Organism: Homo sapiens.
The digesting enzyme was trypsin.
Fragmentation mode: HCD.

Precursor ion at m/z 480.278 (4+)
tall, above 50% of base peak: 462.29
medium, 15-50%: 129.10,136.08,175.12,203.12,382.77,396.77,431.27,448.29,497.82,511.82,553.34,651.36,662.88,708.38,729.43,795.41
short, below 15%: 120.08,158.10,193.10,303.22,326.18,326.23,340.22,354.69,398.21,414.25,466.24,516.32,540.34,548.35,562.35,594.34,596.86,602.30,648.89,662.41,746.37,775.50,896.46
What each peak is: 136.08: Y immonium; 175.12: y(1); 303.22: y(2); 326.18: y(5)++; 340.22: b(6)++; 354.69: y(6)++; 396.77: b(7)++; 398.21: y(7)++; 414.25: y(3)-NH3; 431.27: y(3); 462.29: b(8)++; 511.82: b(9)++; 548.35: b(5)-H2O; 553.34: b(10)-H2O++; 562.35: b(10)++; 594.34: y(4); 596.86: b(11)-H2O++; 651.36: y(5); 662.41: b(6)-NH3; 662.88: b(13)++; 708.38: y(6); 775.50: b(7)-NH3; 795.41: y(7); 896.46: y(8)
Candidates:
1) GRRVPILMVTSGGYQKR: 0.99
Modified residues: none | Elemental formula: C83H144N28O22S | Explained intensity: 69% | Cleavages seen: 11 of 16 | Source protein: Histone deacetylase 11 (HDAC11, Q96DB2) | Protein positions: 291-307 | Species: Homo sapiens | Neutral mass: 1917.083 Da | Residues whose order the peaks leave open: G1-I6